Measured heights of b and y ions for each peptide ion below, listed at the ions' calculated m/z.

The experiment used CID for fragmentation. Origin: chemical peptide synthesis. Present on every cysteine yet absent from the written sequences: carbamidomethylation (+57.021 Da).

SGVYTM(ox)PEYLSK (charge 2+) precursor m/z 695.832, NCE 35
[
1) 736.3876, 100.0 y6
2) 574.2706, 53.5 y9++
3) 984.4706, 46.6 y8
4) 655.2756, 35.1 b6
5) 883.4230, 32.9 y7
6) 1147.5339, 25.8 y9
7) 623.8048, 13.8 y10++
8) 1157.5183, 11.7 b10
9) 1044.4343, 10.0 b9
10) 508.2402, 7.9 b5
11) 244.1292, 7.8 b3
12) 510.2922, 7.3 y4
13) 1244.5504, 7.2 b11
14) 347.2289, 6.9 y3
15) 407.1925, 6.3 b4
16) 234.1448, 4.2 y2
17) 881.3710, 4.1 b8
18) 492.7390, 3.5 y8++
19) 639.3348, 2.1 y5
20) 652.3156, 1.6 y11++
21) 442.2151, 1.5 y7++
22) 752.3284, 0.6 b7
23) 1246.6024, 0.5 y10
24) 1303.6239, 0.1 y11
]

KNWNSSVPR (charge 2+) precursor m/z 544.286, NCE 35
[
1) 959.4694, 100.0 y8
2) 845.4265, 48.1 y7
3) 659.3471, 27.7 y6
4) 272.1373, 21.2 b4++
5) 272.1717, 21.2 y2
6) 816.3999, 12.9 b7
7) 458.2722, 12.2 y4
8) 480.2383, 6.3 y8++
9) 273.1557, 5.8 y5++
10) 371.2401, 5.3 y3
11) 243.1452, 4.4 b2
12) 429.2245, 4.1 b3
13) 175.1190, 4.1 y1
14) 913.4526, 2.3 b8
15) 630.2994, 2.3 b5
16) 423.2169, 2.2 y7++
17) 717.3315, 1.4 b6
18) 457.2299, 1.2 b8++
19) 330.1772, 0.7 y6++
20) 359.1694, 0.3 b6++
21) 545.3042, 0.1 y5
]

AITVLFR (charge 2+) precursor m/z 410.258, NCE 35
[
1) 635.3875, 100.0 y5
2) 185.1284, 24.5 b2
3) 435.2714, 17.4 y3
4) 534.3398, 13.7 y4
5) 322.1874, 12.3 y2
6) 318.1974, 11.4 y5++
7) 286.1761, 8.6 b3
8) 498.3286, 8.5 b5
9) 385.2445, 7.5 b4
10) 645.3970, 1.4 b6
11) 175.1190, 1.2 y1
12) 374.7394, 0.8 y6++
13) 748.4716, 0.1 y6
]

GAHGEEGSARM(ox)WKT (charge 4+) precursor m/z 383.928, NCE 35
[
1) 476.7152, 100.0 b10++
2) 476.7371, 100.0 y8++
3) 448.2263, 19.2 y7++
4) 404.7104, 14.4 y6++
5) 541.2584, 12.7 y9++
6) 291.1194, 9.9 b6++
7) 291.1412, 9.9 y4++
8) 318.1459, 9.9 b10+++
9) 318.1605, 9.9 y8+++
10) 452.1888, 8.3 b5
11) 468.8824, 8.0 y12+++
12) 471.8824, 7.0 b13+++
13) 217.6235, 6.3 y3++
14) 434.2398, 5.7 y3
15) 581.2314, 5.4 b6
16) 581.2752, 5.4 y4
17) 299.1533, 5.2 y7+++
18) 319.6301, 4.8 b7++
19) 226.5981, 4.6 b5++
20) 492.5614, 3.2 y13+++
21) 369.1918, 2.9 y5++
22) 129.0659, 2.4 b2
23) 634.2904, 2.3 y11++
24) 643.2726, 2.2 b12++
25) 361.1747, 2.0 y9+++
26) 266.1248, 1.4 b3
27) 120.0655, 1.2 y1
28) 248.1605, 1.1 y2
29) 423.1960, 1.1 y11+++
30) 638.2529, 1.0 b7
31) 323.1462, 1.0 b4
32) 367.1577, 0.8 b11+++
33) 270.1427, 0.7 y6+++
34) 550.2329, 0.4 b11++
35) 707.3201, 0.3 b13++
36) 246.4636, 0.2 y5+++
37) 162.0768, 0.1 b4++
38) 404.1889, 0.1 y10+++
39) 725.2849, 0.1 b8
]

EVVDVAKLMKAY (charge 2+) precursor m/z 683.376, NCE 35
[
1) 592.8390, 100.0 b11++
2) 1184.6708, 38.9 b11
3) 519.7863, 18.2 y9++
4) 443.2137, 12.9 b4
5) 824.4698, 10.4 y7
6) 753.4327, 7.4 y6
7) 985.5387, 7.3 b9
8) 618.8547, 7.0 y11++
9) 569.3204, 6.9 y10++
10) 1038.5652, 6.8 y9
11) 229.1183, 5.6 b2
12) 512.2537, 5.4 y4
13) 381.2133, 5.2 y3
14) 625.3378, 5.0 y5
15) 371.2107, 4.5 b7++
16) 854.4982, 4.1 b8
17) 1113.6337, 4.0 b10
18) 253.1183, 3.7 y2
19) 923.5383, 3.6 y8
20) 557.3204, 2.8 b10++
21) 1137.6337, 2.5 y10
22) 462.2728, 2.2 y8++
23) 613.3192, 1.6 b6
24) 493.2730, 0.9 b9++
25) 542.2820, 0.8 b5
26) 741.4141, 0.6 b7
27) 328.1867, 0.6 b3
28) 1236.7020, 0.2 y11
29) 377.2200, 0.1 y6++
]

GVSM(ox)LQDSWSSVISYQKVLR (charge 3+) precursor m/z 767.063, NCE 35
[
1) 898.4705, 100.0 y15++
2) 834.4412, 60.0 y14++
3) 1028.5303, 24.4 y17++
4) 776.9277, 16.2 y13++
5) 733.4117, 15.0 y12++
6) 632.3073, 11.9 b6
7) 893.5203, 11.4 y7
8) 640.3721, 10.5 y11++
9) 747.3342, 10.4 b7
10) 504.2487, 9.9 b5
11) 1105.6729, 9.6 y9
12) 1020.4455, 7.3 b9
13) 1107.4775, 7.1 b10
14) 387.2714, 7.0 y3
15) 643.4250, 5.1 y5
16) 596.8561, 4.8 y10++
17) 806.4883, 4.4 y6
18) 1006.4933, 4.3 b18++
19) 1006.6044, 4.3 y8
20) 447.2638, 4.1 y7++
21) 1063.0354, 3.4 b19++
22) 553.3400, 3.0 y9++
23) 1121.5804, 2.8 y19++
24) 1194.5095, 2.4 b11
25) 391.1646, 2.3 b4
26) 515.3664, 2.1 y4
27) 956.9591, 1.9 b17++
28) 244.1292, 1.9 b3
29) 1192.7048, 1.8 y10
30) 322.2161, 1.3 y5++
31) 258.1868, 1.0 y4++
32) 288.2030, 0.8 y2
33) 1293.5780, 0.7 b12
34) 1279.7368, 0.5 y11
35) 1406.6620, 0.1 b13
36) 1667.8751, 0.1 y14
37) 1552.8481, 0.1 y13
]

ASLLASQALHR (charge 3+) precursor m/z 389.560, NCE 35
[
1) 504.8011, 100.0 y9++
2) 448.2591, 39.0 y8++
3) 548.3171, 21.4 y10++
4) 159.0764, 11.2 b2
5) 356.1985, 8.5 y6++
6) 272.1605, 5.8 b3
7) 496.2990, 5.1 y4
8) 175.1190, 4.6 y1
9) 312.1779, 3.4 y2
10) 312.6824, 3.4 y5++
11) 425.2619, 2.3 y3
12) 456.2816, 1.8 b5
13) 624.3576, 1.4 y5
14) 543.3137, 0.8 b6
15) 213.1346, 0.7 y3++
16) 391.7170, 0.5 y7++
17) 711.3896, 0.3 y6
18) 742.4094, 0.2 b8
19) 248.6532, 0.2 y4++
20) 156.5926, 0.2 y2++
21) 671.3723, 0.1 b7
22) 782.4268, 0.1 y7
23) 385.2445, 0.1 b4
24) 855.4935, 0.1 b9
]

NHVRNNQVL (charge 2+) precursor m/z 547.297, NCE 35
[
1) 481.7494, 100.0 b8++
2) 432.2152, 77.7 b7++
3) 473.2718, 24.9 y4
4) 842.4843, 13.9 y7
5) 252.1091, 10.4 b2
6) 743.4158, 9.7 y6
7) 490.2752, 8.7 y8++
8) 351.1775, 6.1 b3
9) 863.4231, 4.8 b7
10) 507.2786, 2.6 b4
11) 735.3645, 2.3 b6
12) 231.1703, 1.8 y2
13) 368.1859, 1.6 b6++
14) 621.3216, 1.0 b5
15) 359.2289, 0.5 y3
16) 962.4915, 0.4 b8
17) 587.3148, 0.2 y5
18) 311.1644, 0.2 b5++
19) 254.1430, 0.1 b4++
]

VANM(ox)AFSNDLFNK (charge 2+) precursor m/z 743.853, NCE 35
[
1) 658.8006, 100.0 y11++
2) 837.4101, 95.8 y7
3) 984.4785, 94.7 y8
4) 1055.5156, 58.8 y9
5) 408.2242, 33.8 y3
6) 650.2966, 32.6 b6
7) 1079.4827, 23.2 b10
8) 521.3082, 22.3 y4
9) 694.3192, 20.7 y12++
10) 1226.5510, 19.8 b11
11) 261.1557, 17.9 y2
12) 750.3781, 17.6 y6
13) 636.3351, 17.3 y5
14) 503.2282, 17.2 b5
15) 966.3986, 16.7 b9
16) 432.1911, 14.5 b4
17) 1202.5510, 13.2 y10
18) 1340.5940, 11.6 b12
19) 601.7792, 7.6 y10++
20) 851.3716, 6.4 b8
21) 285.1557, 5.3 b3
22) 1316.5940, 3.8 y11
23) 737.3287, 1.8 b7
24) 1387.6311, 1.0 y12
25) 528.2615, 0.6 y9++
26) 375.6927, 0.4 y6++
]